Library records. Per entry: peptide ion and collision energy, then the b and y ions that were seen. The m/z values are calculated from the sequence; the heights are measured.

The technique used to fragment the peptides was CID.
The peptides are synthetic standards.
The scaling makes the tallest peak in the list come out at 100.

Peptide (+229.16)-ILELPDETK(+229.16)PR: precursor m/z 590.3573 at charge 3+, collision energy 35
272.172	4	y2
315.218	4	y3++
343.254	9	b1
365.742	16	y4++
430.264	100	y5++
456.338	9	b2
487.777	2	y6++
585.381	7	b3
657.367	3	y9++
698.465	15	b4
713.909	15	y10++
730.477	1	y4
749.450	12	b9++
797.976	4	b10++
859.520	1	y5
910.545	30	b6
974.547	1	y6
1039.587	3	b7
1071.600	5	y7

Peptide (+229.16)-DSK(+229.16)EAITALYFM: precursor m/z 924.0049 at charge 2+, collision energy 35
345.197	3	b1
460.190	6	y3
551.829	10	b6++
602.353	16	b7++
637.871	82	b8++
694.414	93	b9++
775.945	100	b10++
789.487	2	b3
849.479	42	b11++
858.443	2	y7
989.567	3	b5
1102.651	8	b6
1203.698	3	b7
1274.736	4	b8
1387.820	5	b9
1502.813	3	y11
1550.883	2	b10

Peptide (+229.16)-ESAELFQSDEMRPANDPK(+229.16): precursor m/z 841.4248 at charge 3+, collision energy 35
359.213	2	b1
376.276	5	y1
473.328	37	y2
517.282	1	b3
579.319	4	y8++
643.840	6	y9++
646.325	4	b4
701.353	1	y10++
744.869	2	y11++
759.409	5	b5
773.435	3	y5
808.899	26	y12++
826.893	5	b12++
870.488	13	y6
882.433	1	y13++
906.477	2	b6
938.975	2	y14++
967.959	2	b15++
1025.473	100	b16++
1026.589	17	y7
1034.536	2	b7
1073.999	1	b17++
1082.531	3	y17++
1236.595	6	b9
1365.637	2	b10

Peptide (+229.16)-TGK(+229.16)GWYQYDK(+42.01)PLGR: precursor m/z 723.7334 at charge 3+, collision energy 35
331.218	1	b1
373.252	2	b3++
401.763	2	b4++
442.277	6	y4
494.803	8	b5++
576.334	9	b6++
612.383	54	y5
640.364	19	b7++
779.409	100	b9++
864.461	20	b10++
890.473	5	y7
891.480	4	y12++
912.988	2	b11++
919.991	7	y13++
969.530	3	b12++
988.598	2	b5
998.041	5	b13++
1018.532	4	y8
1151.661	1	b6
1181.595	3	y9

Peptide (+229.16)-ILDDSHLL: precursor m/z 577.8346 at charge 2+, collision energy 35
245.186	2	y2
343.254	1	b1
382.245	1	y3
456.338	100	b2
469.277	10	y4
512.287	35	b7++
571.365	5	b3
584.304	2	y5
686.392	22	b4
773.424	16	b5
910.483	7	b6

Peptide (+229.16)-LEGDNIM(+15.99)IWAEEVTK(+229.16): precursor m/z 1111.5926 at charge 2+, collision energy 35
343.254	7	b1
376.276	15	y1
472.297	24	b2
477.323	25	y2
529.318	4	b3
546.300	2	y7++
576.392	22	y3
644.345	100	b4
705.434	28	y4
758.388	31	b5
834.477	22	y5
847.437	2	y12++
871.472	46	b6
905.514	44	y6
1018.508	21	b7
1091.593	61	y7
1131.592	21	b8
1204.677	25	y8
1317.671	15	b9
1351.713	15	y9
1388.708	10	b10
1464.797	5	y10
1517.751	12	b11
1578.840	38	y11
1646.793	9	b12
1693.867	2	y12
1745.862	8	b13
1750.888	10	y13
1846.909	4	b14
1879.931	6	y14

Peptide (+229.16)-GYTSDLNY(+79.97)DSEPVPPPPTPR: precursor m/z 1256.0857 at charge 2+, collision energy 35
450.255	3	b2
470.272	1	y4
551.303	4	b3
567.325	7	y5
638.335	3	b4
664.378	9	y6
753.362	37	b5
761.430	100	y7
860.499	1	y8
866.446	6	b6
957.552	30	y9
980.489	7	b7
1086.594	5	y10
1173.626	48	y11
1223.518	12	b8
1288.653	5	y12
1338.545	38	b9
1425.577	2	b10
1531.683	3	y13
1554.620	18	b11
1645.726	4	y14
1651.673	2	b12
1750.741	57	b13
1758.810	20	y15
1847.794	2	b14
1873.837	3	y16
1944.847	2	b15
1960.869	3	y17

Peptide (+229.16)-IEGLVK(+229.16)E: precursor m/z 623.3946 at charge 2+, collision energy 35
343.254	45	b1
452.271	1	y6++
472.297	82	b2
505.318	51	y2
529.318	25	b3
549.868	80	b6++
604.387	37	y3
642.402	40	b4
717.471	13	y4
741.471	41	b5
774.492	100	y5
903.535	92	y6

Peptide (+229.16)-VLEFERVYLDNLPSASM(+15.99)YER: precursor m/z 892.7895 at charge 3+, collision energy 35
502.292	5	b6++
571.365	5	b3
689.900	5	b9++
747.414	100	b10++
804.435	19	b11++
847.476	10	b5
860.977	38	b12++
956.414	14	y8
1053.502	5	y17++
1174.565	5	y19++
1183.541	19	y10
1251.625	5	b19++

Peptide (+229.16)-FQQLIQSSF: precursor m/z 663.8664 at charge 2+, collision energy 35
253.118	7	y2
340.150	17	y3
468.209	45	y4
505.297	2	b2
581.293	45	y5
633.356	7	b3
694.377	2	y6
746.440	29	b4
822.436	2	y7
859.524	100	b5
987.582	55	b6
1074.615	12	b7

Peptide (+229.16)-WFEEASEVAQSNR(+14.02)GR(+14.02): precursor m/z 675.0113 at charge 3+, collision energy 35
246.156	12	y2
265.662	2	y4++
309.178	5	y5++
373.207	5	y6++
408.725	7	y7++
416.273	40	y3
458.260	63	y8++
522.781	10	y9++
530.316	5	y4
563.318	37	b2
566.297	12	y10++
601.815	68	y11++
617.348	8	y5
666.337	43	y12++
692.361	63	b3
730.858	37	y13++
745.406	10	y6
816.443	10	y7
821.403	100	b4
889.439	42	b13++
892.440	67	b5
915.512	8	y8
917.950	70	b14++
979.472	30	b6
1108.515	98	b7
1207.583	17	b8
1278.620	15	b9
1406.679	3	b10

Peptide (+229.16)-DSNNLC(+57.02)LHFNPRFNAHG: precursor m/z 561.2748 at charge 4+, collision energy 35
213.098	2	y2
273.127	1	y5++
345.197	6	b1
398.178	2	y4
399.704	14	y7++
432.229	5	b2
437.223	6	y11+++
456.725	4	y8++
490.567	12	y12+++
528.261	7	y13+++
530.260	29	y9++
545.247	12	y5
546.272	21	b3
566.617	2	b12+++
592.290	4	b8++
598.789	56	y10++
604.290	5	y15+++
615.640	4	b13+++
633.301	2	y16+++
653.655	20	b14+++
655.331	49	y11++
660.315	57	b4
665.824	6	b9++
677.334	100	b15+++
701.348	2	y6
722.846	5	b10++
735.346	98	y12++
773.399	16	b5
791.888	13	y13++
798.401	6	y7
848.910	1	y14++
912.443	6	y8
933.430	5	b6
1046.514	3	b7
1059.512	5	y9